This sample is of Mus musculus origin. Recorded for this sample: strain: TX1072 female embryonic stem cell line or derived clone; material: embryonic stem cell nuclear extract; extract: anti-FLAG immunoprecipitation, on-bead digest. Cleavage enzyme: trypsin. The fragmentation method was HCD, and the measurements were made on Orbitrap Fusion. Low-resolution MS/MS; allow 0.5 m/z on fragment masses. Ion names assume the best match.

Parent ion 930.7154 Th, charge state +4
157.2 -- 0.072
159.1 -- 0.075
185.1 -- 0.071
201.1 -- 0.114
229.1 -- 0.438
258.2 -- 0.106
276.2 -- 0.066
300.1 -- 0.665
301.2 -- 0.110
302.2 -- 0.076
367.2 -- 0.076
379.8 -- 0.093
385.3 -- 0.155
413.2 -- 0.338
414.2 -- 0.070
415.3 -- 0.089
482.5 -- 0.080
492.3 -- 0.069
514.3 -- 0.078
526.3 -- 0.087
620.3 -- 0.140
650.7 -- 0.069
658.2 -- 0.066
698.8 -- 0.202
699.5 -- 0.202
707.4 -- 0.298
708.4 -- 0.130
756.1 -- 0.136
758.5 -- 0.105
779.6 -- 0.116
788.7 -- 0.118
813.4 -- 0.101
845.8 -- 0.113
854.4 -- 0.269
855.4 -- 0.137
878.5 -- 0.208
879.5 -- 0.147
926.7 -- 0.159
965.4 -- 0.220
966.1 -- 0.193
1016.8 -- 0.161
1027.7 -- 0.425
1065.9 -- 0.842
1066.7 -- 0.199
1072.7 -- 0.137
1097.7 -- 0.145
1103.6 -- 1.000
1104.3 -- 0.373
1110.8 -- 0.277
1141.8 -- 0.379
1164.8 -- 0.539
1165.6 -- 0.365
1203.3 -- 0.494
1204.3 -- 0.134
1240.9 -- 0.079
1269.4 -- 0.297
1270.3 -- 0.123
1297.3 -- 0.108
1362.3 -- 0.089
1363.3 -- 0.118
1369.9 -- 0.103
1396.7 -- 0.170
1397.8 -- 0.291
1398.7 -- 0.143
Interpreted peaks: 159.1 = Imm-W; 201.1 = a2+; 229.1 = b2+; 258.2 = y2-H2O+; 276.2 = y2+; 300.1 = b3+; 385.3 = a4+; 413.2 = b4+; 414.2 = b4+ isotope; 492.3 = y4+; 526.3 = b5+; 620.3 = y6+; 707.4 = y7+; 708.4 = y7+ isotope; 854.4 = y8+; 855.4 = y8+ isotope; 1065.9 = y30+++; 1103.6 = y31+++; 1164.8 = y33+++; 1165.6 = b11-H2O+; 1203.3 = y34+++; 1269.4 = y24++; 1362.3 = y26++; 1369.9 = b26++; 1396.7 = y13+; 1397.8 = y27++
Top candidate: IDALLDWVASVGSSERKPQASLPGMEQFSGACLEK [0.99]
Theoretical neutral mass: 3718.8335 Da
Error: -0.3 ppm
Protein's organism: Mus musculus
Order not fixed by the main ion series: D6-V8, S10-V11, G12-L22, P23-E26, G30-A31, C32-L33, E34-K35